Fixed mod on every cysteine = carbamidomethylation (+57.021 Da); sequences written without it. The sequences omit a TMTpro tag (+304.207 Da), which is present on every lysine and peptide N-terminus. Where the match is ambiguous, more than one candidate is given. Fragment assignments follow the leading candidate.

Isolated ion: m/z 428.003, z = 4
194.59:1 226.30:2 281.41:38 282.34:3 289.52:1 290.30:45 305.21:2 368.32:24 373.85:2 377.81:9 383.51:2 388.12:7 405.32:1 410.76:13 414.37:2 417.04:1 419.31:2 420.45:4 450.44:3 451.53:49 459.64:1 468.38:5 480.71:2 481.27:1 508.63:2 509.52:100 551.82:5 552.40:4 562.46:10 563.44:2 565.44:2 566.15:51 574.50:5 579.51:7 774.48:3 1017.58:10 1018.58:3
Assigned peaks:
- 451.53: y1 +K
- 226.30: y1^2
- 579.51: y2 +Q
- 290.30: y2^2
- 468.38: y5^2 +WGI
- 774.48: b5
- 388.12: b5^2
- 480.71: b6^2 +W
- 1017.58: b7 +G
- 509.52: b7^2
- 566.15: b8^2 +I
- 562.46: y2-NH3
- 563.44: y2-NH3+i
- 1018.58: b7+i
Putative peptide: SAD[-18.0106]TLWGIQK
Confidence: 45%
Next best: S[-18.0106]ADTLWGIQK, probability 25%; SADT[-18.0106]LWGIQK, probability 15%
The peaks do not settle the modification site.
Source protein: L-lactate dehydrogenase A chain (Ldha, P06151)
Location: 319-328
Organism: Mus musculus

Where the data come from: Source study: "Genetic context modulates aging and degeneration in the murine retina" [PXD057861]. Derived from Mus musculus. The sample: material: retina; mixed conditions: nine mouse strains at 4, 12 and 18 months, both sexes, plus pooled carrier channel. The protease here was trypsin. The instrument in this experiment was Orbitrap Eclipse; ions were fragmented by CID. Expect fragment mass errors of up to 0.5 m/z.